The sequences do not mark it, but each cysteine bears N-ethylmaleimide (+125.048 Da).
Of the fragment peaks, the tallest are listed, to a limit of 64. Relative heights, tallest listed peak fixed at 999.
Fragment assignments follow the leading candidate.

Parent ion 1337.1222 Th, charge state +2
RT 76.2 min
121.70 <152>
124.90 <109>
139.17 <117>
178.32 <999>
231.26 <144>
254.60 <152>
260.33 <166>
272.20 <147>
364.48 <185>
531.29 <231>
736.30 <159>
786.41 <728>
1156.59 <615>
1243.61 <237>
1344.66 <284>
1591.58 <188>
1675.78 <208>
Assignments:
m/z 531.29: y5
m/z 786.41: y8 +PAS
m/z 1156.59: y12
m/z 1243.61: y13 +S
m/z 1344.66: y14 +T
m/z 1675.78: y17 +DSE
Peptide matches:
1) TICCTILDSETSPTATPASPSATR 0.90
Calculated mass: 2672.2309 Da
Bond coverage: 6 of 23
From protein: Translation initiation factor eIF2B subunit epsilon (FGENESH: predicted gene_17.104, A0A0K3CS94)
Location: 272-295
Organism: Rhodotorula toruloides
Precursor neutral mass: 2672.230 Da
Stretches of unproven order: T1-L7, D8-E10, P13-T16, P17-S19, P20-R24

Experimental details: The study covers Yarrowia lipolytica and Rhodotorula toruloides. Proteins were subjected to digestion with trypsin. Spectra were acquired by HCD fragmentation.